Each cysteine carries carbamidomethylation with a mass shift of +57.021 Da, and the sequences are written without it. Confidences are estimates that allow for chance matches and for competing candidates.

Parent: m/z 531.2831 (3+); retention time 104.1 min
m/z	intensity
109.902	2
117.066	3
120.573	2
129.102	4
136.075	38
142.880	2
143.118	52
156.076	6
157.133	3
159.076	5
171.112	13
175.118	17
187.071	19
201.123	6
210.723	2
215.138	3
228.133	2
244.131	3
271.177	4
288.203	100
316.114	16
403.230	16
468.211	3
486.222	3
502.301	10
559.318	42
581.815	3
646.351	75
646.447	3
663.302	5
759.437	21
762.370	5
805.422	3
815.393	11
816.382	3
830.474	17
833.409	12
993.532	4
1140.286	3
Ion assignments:
- 136.075: imm. Y
- 143.118: a2
- 159.076: internal GE-CO
- 171.112: b2
- 175.118: y1
- 187.071: internal GE
- 201.123: internal LS
- 228.133: b3
- 244.131: internal SGV
- 271.177: y2-NH3
- 288.203: y2
- 316.114: internal GEE
- 403.230: y3
- 468.211: b5-H2O
- 486.222: b5
- 502.301: y4
- 559.318: y5
- 646.351: y6
- 759.437: y7
- 762.370: b7
- 815.393: b8-H2O
- 830.474: y8
- 833.409: b8
- 993.532: y9
ID: GLGEELYALSGVDIR, 99%
Mods: none; Molecular formula: C70H114N18O24; Precursor mass error: +1.3 ppm; Matched intensity: 91%; Cleavages seen: 12 of 14; Neutral mass: 1590.827 Da; Order not fixed by the main ion series: G1-L2

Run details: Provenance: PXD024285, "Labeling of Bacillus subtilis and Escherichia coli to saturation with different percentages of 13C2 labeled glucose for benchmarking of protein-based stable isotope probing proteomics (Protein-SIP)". The study covers Escherichia coli and Bacillus subtilis subsp. subtilis 6051-HGW. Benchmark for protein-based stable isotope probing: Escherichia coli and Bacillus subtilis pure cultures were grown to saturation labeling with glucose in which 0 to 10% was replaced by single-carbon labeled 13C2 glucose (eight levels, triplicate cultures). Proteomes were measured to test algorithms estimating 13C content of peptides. Recorded for this sample: strain: ATCC 6051; material: cells; medium: Bacillus minimal medium with glucose; treatment: glucose-2-13C labeling; dose: 0% 13C2 glucose (natural abundance). Digestion of the proteins employed trypsin. Fragmentation was carried out by HCD, with Q Exactive Plus as the instrument.